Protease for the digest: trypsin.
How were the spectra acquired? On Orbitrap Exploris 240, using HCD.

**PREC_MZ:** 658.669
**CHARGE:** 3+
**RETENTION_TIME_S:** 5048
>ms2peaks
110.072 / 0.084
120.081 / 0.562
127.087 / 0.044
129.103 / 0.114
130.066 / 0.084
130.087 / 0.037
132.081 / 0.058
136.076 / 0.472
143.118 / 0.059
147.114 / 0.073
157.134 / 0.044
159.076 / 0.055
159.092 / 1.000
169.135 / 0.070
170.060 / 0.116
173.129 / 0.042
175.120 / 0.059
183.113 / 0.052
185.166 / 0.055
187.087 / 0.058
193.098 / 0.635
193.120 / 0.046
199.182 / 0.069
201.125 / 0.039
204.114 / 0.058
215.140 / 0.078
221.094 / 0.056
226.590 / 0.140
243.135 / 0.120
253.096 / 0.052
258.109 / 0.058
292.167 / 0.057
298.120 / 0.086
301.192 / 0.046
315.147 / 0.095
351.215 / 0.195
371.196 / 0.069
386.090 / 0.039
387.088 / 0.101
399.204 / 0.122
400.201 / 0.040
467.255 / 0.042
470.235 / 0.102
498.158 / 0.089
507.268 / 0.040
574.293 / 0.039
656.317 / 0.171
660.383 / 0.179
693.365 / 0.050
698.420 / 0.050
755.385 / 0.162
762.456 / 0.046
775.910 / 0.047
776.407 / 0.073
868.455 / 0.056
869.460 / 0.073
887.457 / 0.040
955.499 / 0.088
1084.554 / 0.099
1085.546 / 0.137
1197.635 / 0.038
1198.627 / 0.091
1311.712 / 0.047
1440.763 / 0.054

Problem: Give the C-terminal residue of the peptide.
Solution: The residue is lysine (K).

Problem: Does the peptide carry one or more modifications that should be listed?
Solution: The answer is yes: deamidation on N15.

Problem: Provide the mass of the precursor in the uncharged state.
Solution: Computed: 1972.985 Da. Method: (m/z − 1.00728) × 3.

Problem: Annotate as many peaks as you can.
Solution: 159.092 [Imm-W], 193.098 [a2], 136.076 [Imm-Y], 656.317 [y5], 755.385 [y6], 399.204 [y3], 243.135 [EL internal], 129.103 [y1-18], 470.235 [y4], 1084.554 [y9], 315.147 [WQ internal], 955.499 [y8], 110.072 [Imm-H], 215.140 [EL-28 internal], 776.407 [y13-17^2 iso1], 147.114 [y1], 371.196 [QEL internal], 258.109 [QE internal], 221.094 [b2], 868.455 [y7], 183.113 [SI-18 internal], 253.096 [HN(deam) internal], 775.910 [y13-17^2], 173.129 [SI-28 internal], 201.125 [SI internal], 1197.635 [y10], 130.087 [y1-17]

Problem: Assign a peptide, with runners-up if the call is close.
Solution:
* GYWQELIESIVWAHN(deam)K (0.98)

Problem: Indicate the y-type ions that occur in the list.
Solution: y1, y3, y4, y5, y6, y7, y8, y9 and y10.

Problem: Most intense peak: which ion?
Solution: The peak at m/z 159.092 is assigned to Imm-W, which represents the immonium ion of tryptophan.

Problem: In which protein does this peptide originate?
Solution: Photosystem I P700 chlorophyll a apoprotein A1 (psaA, P56766), residues 690 to 705; number of other genes with the same peptide: 1.

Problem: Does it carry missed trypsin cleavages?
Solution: No, none.